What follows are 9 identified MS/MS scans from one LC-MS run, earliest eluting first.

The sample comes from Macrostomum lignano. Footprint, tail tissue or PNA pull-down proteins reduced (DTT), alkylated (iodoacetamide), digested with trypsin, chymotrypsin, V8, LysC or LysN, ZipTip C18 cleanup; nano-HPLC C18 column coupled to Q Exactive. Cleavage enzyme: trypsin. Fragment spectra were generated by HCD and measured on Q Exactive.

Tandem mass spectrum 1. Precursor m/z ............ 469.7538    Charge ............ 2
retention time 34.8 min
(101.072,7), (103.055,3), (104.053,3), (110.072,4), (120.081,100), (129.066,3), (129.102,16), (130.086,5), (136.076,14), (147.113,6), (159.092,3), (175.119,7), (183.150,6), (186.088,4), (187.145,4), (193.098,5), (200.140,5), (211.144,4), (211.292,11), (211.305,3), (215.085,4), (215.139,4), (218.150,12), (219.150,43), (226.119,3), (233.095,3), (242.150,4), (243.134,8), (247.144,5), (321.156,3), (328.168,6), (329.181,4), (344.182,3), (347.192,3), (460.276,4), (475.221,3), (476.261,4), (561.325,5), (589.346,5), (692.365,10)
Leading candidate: FVMTLEAK
How sure: firm
Precursor error: -1.3 ppm
Annotation:
120.081	imm. F
219.150	a2
129.102	y1-18
218.150	y2
692.365	y6
243.134	internal LE
147.113	y1
247.144	b2
561.325	y5
200.140	y2-18
130.086	y1-17
329.181	y3-18
215.139	internal TL
187.145	internal TL-28
215.085	internal MT-18
460.276	y4
233.095	internal MT
104.053	imm. M
347.192	y3
475.221	internal MTLE
344.182	internal TLE

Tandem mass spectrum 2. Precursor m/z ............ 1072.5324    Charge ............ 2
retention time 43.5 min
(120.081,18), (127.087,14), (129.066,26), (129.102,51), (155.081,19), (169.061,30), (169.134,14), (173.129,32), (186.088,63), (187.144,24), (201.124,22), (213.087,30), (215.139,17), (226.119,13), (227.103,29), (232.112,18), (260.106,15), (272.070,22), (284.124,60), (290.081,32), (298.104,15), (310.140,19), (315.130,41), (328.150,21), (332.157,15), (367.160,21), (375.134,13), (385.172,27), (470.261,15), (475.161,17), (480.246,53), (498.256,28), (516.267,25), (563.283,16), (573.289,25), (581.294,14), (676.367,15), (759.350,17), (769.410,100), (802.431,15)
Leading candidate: GQEC[Carbamidomethyl]VDTGSSIKIPVGPETLG
How sure: good
Precursor error: +1.7 ppm
Annotation:
769.410	y8
186.088	b2
284.124	internal GPE
480.246	internal PVGPE
315.130	b3
169.061	b2-17
498.256	y5-18
385.172	internal GPET
516.267	y5
573.289	y6
328.150	internal PET
310.140	internal PET-18
475.161	b4
298.104	b3-17
581.294	internal PVGPET
375.134	internal C[Carbamidomethyl]VD

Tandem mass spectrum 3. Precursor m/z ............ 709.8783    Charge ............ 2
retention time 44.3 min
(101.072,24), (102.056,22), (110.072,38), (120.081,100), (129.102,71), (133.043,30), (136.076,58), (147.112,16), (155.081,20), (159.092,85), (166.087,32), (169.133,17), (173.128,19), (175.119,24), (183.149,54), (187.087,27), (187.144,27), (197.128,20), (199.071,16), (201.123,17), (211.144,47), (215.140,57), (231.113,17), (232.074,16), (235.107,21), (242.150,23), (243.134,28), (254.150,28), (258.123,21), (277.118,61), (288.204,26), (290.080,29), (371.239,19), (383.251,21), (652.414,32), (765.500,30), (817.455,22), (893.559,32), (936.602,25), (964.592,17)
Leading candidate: TIRPALLQAC[Carbamidomethyl]EF
How sure: firm
Precursor error: +2.3 ppm
Annotation:
120.081	imm. F
277.118	y2-18
215.140	b2
166.087	y1
652.414	b6
893.559	b8
765.500	b7
133.043	imm. C(cam)
187.144	a2
936.602	a9
101.072	imm. Q
102.056	imm. E
383.251	b7^2
197.128	b2-18
371.239	b3
964.592	b9

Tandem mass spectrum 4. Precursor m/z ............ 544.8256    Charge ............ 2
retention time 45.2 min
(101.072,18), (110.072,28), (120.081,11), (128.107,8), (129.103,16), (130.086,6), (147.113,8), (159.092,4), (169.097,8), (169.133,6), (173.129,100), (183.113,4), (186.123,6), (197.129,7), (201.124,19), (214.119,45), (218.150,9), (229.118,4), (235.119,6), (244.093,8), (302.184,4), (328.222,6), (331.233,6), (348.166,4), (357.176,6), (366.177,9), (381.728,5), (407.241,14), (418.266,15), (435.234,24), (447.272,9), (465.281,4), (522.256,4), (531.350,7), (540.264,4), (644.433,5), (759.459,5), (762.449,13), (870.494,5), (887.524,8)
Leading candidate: TVQDLLSLAK with an M+1 precursor
How sure: firm
Annotation:
173.129	a2
201.124	b2
101.072	imm. Q
129.103	y1-18
418.266	y4
218.150	y2
147.113	y1
244.093	internal QD
887.524	y8
531.350	y5
331.233	y3
357.176	internal QDL
130.086	y1-17
644.433	y6
759.459	y7
870.494	b8
229.118	internal DL
183.113	b2-18
540.264	b5-17

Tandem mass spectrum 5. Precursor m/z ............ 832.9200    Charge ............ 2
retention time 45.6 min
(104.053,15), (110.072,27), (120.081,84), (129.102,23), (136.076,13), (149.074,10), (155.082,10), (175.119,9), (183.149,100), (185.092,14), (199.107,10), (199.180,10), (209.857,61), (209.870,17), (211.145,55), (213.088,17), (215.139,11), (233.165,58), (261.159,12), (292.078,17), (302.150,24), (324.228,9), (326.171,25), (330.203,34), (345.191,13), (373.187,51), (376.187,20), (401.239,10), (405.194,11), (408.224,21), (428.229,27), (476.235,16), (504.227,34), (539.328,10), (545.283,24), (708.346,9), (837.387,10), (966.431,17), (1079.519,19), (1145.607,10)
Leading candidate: LFDPIIEEYHGGFK
How sure: firm
Precursor error: +0.5 ppm
Annotation:
120.081	imm. F
233.165	a2
110.072	imm. H
326.171	internal DPI
545.283	y5
129.102	y1-18
408.224	y4
376.187	b3
1079.519	y9
966.431	y8
136.076	imm. Y
261.159	b2
837.387	y7
708.346	y6
324.228	internal PII

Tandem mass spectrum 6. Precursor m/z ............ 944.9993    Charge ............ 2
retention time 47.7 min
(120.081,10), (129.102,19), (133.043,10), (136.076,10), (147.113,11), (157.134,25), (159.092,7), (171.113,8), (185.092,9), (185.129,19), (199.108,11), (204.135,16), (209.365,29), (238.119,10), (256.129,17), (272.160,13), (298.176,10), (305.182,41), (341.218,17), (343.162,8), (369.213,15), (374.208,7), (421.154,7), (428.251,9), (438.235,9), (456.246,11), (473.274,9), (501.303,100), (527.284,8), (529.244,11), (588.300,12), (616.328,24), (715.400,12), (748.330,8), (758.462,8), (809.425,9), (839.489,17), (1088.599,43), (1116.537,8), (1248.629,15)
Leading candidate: AISPTGLC[Carbamidomethyl]PYLVDPVTGK with an M+1 precursor
How sure: firm
Annotation:
501.303	y5
1088.599	y10
305.182	y3
157.134	a2
616.328	y6
129.102	y1-18
185.129	b2
341.218	a4
256.129	internal PTG
204.135	y2
1248.629	y11
369.213	b4
272.160	b3
588.300	internal PYLVD
715.400	y7
199.108	internal PT
529.244	internal PTGLC[Carbamidomethyl]
147.113	y1
238.119	internal PTG-18
133.043	imm. C(cam)
298.176	internal ISP
136.076	imm. Y
185.092	internal SP
473.274	internal PYLV
171.113	internal GL
527.284	b6
343.162	internal SPTG
421.154	internal C[Carbamidomethyl]PY
374.208	internal PYL

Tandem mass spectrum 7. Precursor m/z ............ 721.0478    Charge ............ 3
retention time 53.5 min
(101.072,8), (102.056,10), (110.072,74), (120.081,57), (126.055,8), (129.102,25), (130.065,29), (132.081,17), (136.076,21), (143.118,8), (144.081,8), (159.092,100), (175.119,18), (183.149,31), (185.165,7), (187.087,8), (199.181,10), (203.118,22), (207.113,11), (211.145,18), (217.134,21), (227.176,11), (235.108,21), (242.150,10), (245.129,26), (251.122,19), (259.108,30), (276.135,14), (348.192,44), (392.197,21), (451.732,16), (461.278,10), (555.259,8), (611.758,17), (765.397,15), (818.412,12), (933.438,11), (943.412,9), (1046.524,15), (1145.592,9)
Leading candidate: IPPFFYLHVLDQNSNVTR with an M+1 precursor
How sure: good
Annotation:
110.072	imm. H
120.081	imm. F
183.149	a2
136.076	imm. Y
392.197	internal PFF
211.145	b2
175.119	y1
1046.524	y9
765.397	b6
818.412	y7
933.438	y8
1145.592	y10
101.072	imm. Q
555.259	internal PFFY

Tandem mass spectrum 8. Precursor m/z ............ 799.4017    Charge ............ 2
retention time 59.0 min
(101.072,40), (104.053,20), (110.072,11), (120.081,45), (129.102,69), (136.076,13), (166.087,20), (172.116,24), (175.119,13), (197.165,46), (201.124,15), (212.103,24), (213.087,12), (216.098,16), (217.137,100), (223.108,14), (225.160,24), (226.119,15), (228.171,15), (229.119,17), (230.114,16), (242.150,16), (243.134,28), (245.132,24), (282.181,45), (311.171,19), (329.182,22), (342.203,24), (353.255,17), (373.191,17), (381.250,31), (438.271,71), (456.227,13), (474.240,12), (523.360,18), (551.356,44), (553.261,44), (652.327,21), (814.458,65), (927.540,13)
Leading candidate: MLQTMLEVVKDSGF
How sure: firm
Precursor error: -0.2 ppm
Annotation:
217.137	a2
120.081	imm. F
553.261	y5
101.072	imm. Q
245.132	b2
342.203	internal LEV
652.327	y6
104.053	imm. M
166.087	y1
373.191	b3
223.108	y2
456.227	b4-18
474.240	b4

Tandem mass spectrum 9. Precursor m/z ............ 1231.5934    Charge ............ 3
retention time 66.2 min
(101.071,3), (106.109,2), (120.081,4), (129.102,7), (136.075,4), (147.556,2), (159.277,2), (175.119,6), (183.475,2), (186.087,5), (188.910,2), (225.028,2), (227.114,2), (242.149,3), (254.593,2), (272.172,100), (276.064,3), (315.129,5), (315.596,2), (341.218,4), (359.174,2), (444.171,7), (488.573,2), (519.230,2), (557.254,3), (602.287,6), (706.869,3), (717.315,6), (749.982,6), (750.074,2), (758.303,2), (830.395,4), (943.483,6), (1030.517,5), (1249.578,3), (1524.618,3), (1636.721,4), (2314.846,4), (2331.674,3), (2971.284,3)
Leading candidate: NAEELSQDLDKVIQMGLGLLC[Carbamidomethyl]DSMSLLDQSDPR with an M+2 precursor
How sure: good
Annotation:
272.172	y2
444.171	b4
175.119	y1
602.287	y5
717.315	y6
943.483	y8
1030.517	y9
315.129	b3
186.087	b2
341.218	internal VIQ
830.395	y7
1636.721	y14
101.071	imm. Q
557.254	b5
242.149	internal IQ
276.064	internal C[Carbamidomethyl]D
359.174	internal MGLG